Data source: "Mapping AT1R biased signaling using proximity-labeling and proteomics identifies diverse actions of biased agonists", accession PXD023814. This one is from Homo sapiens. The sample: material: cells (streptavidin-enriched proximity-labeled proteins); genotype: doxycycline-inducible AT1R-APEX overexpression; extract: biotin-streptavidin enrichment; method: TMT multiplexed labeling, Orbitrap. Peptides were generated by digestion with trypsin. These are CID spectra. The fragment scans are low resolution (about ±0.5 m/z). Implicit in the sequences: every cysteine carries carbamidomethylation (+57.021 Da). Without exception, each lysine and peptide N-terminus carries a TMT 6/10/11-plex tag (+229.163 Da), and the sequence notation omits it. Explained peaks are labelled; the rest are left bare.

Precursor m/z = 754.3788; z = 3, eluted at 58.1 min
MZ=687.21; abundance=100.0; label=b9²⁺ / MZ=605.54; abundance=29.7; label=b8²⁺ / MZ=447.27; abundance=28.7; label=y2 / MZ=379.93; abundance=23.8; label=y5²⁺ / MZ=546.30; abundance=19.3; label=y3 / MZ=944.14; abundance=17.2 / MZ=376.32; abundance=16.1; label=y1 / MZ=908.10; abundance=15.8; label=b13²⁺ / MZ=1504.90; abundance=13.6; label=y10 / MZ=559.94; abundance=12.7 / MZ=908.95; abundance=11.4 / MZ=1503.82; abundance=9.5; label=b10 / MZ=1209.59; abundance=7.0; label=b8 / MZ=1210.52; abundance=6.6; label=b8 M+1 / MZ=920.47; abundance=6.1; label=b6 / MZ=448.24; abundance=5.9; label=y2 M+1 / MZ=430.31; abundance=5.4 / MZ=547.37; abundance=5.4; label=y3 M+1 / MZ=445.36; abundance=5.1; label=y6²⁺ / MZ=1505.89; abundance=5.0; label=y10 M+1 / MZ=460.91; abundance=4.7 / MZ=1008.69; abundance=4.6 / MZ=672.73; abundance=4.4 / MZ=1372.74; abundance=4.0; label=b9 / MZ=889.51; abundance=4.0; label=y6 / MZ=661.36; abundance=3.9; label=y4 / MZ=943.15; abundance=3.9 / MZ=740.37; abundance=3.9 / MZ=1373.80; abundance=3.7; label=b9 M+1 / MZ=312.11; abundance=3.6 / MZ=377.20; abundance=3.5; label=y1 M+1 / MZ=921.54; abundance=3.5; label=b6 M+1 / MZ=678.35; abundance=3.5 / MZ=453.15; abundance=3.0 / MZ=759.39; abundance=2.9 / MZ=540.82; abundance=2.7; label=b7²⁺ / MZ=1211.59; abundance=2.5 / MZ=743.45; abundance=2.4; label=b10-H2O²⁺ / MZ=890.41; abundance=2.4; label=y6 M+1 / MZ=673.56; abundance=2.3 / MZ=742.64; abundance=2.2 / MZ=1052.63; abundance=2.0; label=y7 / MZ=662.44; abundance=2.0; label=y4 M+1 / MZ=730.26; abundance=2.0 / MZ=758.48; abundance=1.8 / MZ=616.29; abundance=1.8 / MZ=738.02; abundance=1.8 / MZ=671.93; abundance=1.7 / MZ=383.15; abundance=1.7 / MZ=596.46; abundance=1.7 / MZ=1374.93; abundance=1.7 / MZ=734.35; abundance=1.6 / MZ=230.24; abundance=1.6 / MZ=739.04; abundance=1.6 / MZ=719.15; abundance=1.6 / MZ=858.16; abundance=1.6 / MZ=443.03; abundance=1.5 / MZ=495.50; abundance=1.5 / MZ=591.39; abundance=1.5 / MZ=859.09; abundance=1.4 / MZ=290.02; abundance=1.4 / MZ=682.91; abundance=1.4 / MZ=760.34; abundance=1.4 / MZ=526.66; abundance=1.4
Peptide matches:
* SLPTEYCEYMPDVAK | 99%
Formula: C95[13C]8H159N19[15N]2O31S2; Calculated monoisotopic mass: 2260.1161 Da; Matched intensity: 73%; Bond coverage: 10 of 14; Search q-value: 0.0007; Source protein: Density-regulated protein (DENR, O43583); Taxon: Homo sapiens; Neutral mass: 2260.115 Da; Cleavage: one end was not made by the enzyme